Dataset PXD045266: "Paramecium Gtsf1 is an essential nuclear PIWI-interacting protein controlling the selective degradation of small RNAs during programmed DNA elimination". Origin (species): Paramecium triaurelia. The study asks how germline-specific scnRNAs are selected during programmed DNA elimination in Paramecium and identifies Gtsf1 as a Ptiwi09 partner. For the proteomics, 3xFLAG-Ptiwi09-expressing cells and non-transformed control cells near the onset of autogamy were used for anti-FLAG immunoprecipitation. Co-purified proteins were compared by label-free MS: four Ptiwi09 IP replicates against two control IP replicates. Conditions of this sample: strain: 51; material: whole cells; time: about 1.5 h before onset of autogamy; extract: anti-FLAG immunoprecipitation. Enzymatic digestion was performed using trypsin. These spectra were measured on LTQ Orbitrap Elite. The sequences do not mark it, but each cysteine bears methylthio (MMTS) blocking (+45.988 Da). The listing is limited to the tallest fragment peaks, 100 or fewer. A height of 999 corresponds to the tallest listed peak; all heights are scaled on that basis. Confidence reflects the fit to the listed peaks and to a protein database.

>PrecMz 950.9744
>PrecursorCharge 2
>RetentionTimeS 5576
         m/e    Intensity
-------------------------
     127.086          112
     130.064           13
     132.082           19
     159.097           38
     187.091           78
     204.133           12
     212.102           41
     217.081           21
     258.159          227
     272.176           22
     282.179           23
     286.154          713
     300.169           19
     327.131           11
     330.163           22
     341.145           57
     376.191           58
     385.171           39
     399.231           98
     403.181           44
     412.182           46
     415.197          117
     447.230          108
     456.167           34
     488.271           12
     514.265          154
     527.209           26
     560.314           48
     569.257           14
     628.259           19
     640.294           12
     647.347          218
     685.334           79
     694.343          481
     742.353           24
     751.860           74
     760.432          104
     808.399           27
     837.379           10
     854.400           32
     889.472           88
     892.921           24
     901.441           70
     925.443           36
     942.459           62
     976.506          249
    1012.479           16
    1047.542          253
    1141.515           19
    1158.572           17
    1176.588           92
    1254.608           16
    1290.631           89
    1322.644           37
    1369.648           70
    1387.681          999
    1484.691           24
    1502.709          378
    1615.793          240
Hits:
- VWLDPNEASEISLANSR - near certain, 99%
Elemental formula: C82H129N23O29; Intensity explained: 88%; Cleavages seen: 14 of 16; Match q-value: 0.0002; Measured neutral mass: 1899.934 Da; Order not shown by the fragments: N15-R17
Assignments: 212.102 is int(PN), 217.081 is int(SE), 258.159 is a2, 272.176 is int(WL-28), 286.154 is b2, 300.169 is int(WL), 327.131 is int(DPN), 330.163 is int(SEI), 341.145 is int(PNE), 376.191 is y3, 412.182 is int(PNEA), 415.197 is int(WLD), 447.230 is y4, 514.265 is b4, 560.314 is y5, 628.259 is int(PNEASE), 647.347 is y6, 685.334 is y13-18^2, 694.343 is y13^2, 751.860 is y14^2, 760.432 is y7, 808.399 is y15^2, 837.379 is b7-17, 854.400 is b7, 889.472 is y8, 892.921 is y16-17^2, 901.441 is y16^2, 925.443 is b8, 942.459 is parent-17^2, 976.506 is y9, 1012.479 is b9, 1047.542 is y10, 1141.515 is b10, 1158.572 is y11-18, 1176.588 is y11, 1254.608 is b11, 1290.631 is y12, 1387.681 is y13, 1484.691 is y14-18, 1502.709 is y14, 1615.793 is y15